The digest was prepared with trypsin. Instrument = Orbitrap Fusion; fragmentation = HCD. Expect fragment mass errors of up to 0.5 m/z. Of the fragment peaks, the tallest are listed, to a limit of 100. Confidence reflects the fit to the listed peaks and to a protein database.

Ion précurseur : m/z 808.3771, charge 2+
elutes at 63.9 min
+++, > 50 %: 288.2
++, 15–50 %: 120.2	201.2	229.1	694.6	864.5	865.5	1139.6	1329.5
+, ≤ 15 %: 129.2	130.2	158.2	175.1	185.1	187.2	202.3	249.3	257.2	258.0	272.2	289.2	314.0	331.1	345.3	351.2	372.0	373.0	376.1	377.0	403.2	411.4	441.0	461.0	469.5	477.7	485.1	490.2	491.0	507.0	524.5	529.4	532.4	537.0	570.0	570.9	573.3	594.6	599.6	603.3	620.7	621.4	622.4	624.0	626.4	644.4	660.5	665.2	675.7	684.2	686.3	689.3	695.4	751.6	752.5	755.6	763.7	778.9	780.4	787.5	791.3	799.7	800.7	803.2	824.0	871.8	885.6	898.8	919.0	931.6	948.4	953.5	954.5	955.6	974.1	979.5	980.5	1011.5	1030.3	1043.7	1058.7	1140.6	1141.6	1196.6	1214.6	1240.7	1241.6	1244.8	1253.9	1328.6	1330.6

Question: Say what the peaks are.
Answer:
F immonium	120.2
y(1)-17	158.2
a(2)	201.2
b(2)	229.1
y(2)	288.2
b(3)	376.1
y(4)	532.4
y(10)^2+	620.7
y(5)	660.5
y(11)^2+	694.6
b(7)-18	791.3
precursor-18^2+	799.7
y(7)	864.5
y(8)	979.5
y(8) M+1	980.5
y(9)	1139.6
y(9) M+1	1140.6
b(10)-17	1196.6
y(10)	1240.7
b(11)	1328.6

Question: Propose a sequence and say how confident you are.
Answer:
1) DLFTC[+57.0215]DGFKEDIR (prob. 0.99)

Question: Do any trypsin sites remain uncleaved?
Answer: Missed cleavage count: 1; located after K9.

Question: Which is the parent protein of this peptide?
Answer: Glutamine amidotransferase (BK022_18205, Q8RPA2), residues 23 to 35 (not unique: other genes encoding it, 1).

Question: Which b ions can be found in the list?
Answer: b2, b3 and b11.

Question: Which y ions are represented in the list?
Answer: y2, y4, y5, y7, y8, y9, y10 and y11.